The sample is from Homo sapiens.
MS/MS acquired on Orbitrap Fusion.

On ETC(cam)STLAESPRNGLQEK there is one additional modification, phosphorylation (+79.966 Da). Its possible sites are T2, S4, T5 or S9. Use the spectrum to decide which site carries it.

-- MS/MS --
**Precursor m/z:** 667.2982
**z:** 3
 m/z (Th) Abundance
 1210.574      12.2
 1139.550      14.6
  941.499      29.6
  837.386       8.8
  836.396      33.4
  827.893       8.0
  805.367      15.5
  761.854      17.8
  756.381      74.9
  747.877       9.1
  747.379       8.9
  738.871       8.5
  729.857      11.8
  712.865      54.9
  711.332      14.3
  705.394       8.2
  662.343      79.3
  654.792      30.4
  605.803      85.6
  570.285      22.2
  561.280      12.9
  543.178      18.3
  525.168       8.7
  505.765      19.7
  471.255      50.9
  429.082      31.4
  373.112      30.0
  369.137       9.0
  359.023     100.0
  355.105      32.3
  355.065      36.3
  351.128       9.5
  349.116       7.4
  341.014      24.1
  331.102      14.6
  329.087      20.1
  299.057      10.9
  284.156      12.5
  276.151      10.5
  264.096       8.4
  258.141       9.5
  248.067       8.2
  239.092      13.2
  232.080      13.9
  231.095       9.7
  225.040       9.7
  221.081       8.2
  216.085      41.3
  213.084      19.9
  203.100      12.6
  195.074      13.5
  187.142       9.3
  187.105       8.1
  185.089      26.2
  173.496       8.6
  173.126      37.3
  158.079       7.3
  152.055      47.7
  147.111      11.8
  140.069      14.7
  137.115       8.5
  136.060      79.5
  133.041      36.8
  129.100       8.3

The modified site is S9, giving ETC(cam)STLAES(ph)PRNGLQEK. On the basis of y11(2+) at 654.792 and y12(2+) at 711.332, the site that fits is S9, not T5. Looking at y11(2+) at 654.792, y12(2+) at 711.332 and y13(2+) at 761.854, the match is with S9, not with S4. S9, not T2, is consistent with y11(2+) at 654.792, y13(2+) at 761.854 and y14(2+) at 805.367.

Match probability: 0.99
Annotation: 605.803 [y11-H3PO4(2+)] | 662.343 [y12-H3PO4(2+)] | 756.381 [y14-H3PO4(2+)] | 712.865 [y13-H3PO4(2+)] | 471.255 [y8(2+)] | 133.041 [imm(C(cam))] | 836.396 [y15-H3PO4(2+)] | 654.792 [y11(2+)] | 373.112 [b3-H2O] | 941.499 [y8] | 570.285 [y10-H3PO4(2+)] | 213.084 [b2-H2O] | 505.765 [y9-H3PO4(2+)] | 761.854 [y13(2+)] | 805.367 [y14(2+)] | 1139.550 [y10-H3PO4] | 331.102 [int. TC(cam)S-H2O] | 711.332 [y12(2+)] | 203.100 [a2] | 147.111 [y1] | 276.151 [y2] | 231.095 [b2] | 258.141 [y2-H2O] | 129.100 [y1-H2O] | 248.067 [int. C(cam)S] | 349.116 [int. TC(cam)S]